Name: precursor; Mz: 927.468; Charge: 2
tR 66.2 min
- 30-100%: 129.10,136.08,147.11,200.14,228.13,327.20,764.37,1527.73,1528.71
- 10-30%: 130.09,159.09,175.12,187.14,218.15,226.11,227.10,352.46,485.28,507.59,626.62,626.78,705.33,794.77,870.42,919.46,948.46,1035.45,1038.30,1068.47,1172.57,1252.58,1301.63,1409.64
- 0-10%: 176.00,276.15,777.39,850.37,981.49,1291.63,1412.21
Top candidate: NLVPEEADEHLFALEK
Confidence: strong
Formula: C83H128N20O28
Calculated monoisotopic mass: 1852.9207 Da
Explained intensity: 56%
Bond coverage: 5 of 15
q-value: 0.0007
Protein match: Glutathione-specific gamma-glutamylcyclotransferase 2 (CHAC2, Q8WUX2)
Marked peaks: y1-H2O (129.10), y1-NH3 (130.09), y1 (147.11), a2 (200.14), int. PE (227.10), b2 (228.13), y2 (276.15), b3 (327.20), y13²⁺ (764.37), y11 (1301.63), y13 (1527.73)

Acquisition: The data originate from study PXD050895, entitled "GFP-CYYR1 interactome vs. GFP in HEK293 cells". Derived from Homo sapiens. Sample details: strain: HEK293; material: cell lysate; extract: GFP-Trap affinity pull-down. Proteins were proteolysed with trypsin. Instrument = Q Exactive HF-X; fragmentation = HCD.